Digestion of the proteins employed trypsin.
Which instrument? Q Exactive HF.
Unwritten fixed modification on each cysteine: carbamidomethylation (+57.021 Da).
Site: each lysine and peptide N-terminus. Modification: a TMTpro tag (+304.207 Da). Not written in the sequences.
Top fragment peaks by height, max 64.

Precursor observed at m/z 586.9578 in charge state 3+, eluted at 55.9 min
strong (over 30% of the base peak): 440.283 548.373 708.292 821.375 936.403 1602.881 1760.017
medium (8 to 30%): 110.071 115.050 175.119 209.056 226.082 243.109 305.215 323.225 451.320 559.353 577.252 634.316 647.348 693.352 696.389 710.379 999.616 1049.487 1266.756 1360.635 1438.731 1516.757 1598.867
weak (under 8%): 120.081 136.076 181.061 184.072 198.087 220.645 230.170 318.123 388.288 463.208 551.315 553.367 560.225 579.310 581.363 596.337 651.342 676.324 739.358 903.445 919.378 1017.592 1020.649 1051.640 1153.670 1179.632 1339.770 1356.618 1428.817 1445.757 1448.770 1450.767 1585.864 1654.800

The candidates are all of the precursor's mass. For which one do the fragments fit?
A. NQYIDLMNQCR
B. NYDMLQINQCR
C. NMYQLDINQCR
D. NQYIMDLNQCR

The answer is A.

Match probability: 0.99
Marked peaks: 175.119 -> y1+; 463.208 -> y3+; 577.252 -> y4+; 708.292 -> y5+; 821.375 -> y6+; 936.403 -> y7+; 1049.487 -> y8+; 710.379 -> b3+; 318.123 -> y2-NH3+; 560.225 -> y4-NH3+; 919.378 -> y7-NH3+; 693.352 -> b3-NH3+; 136.076 -> imm Y; 305.215 -> cleaved tag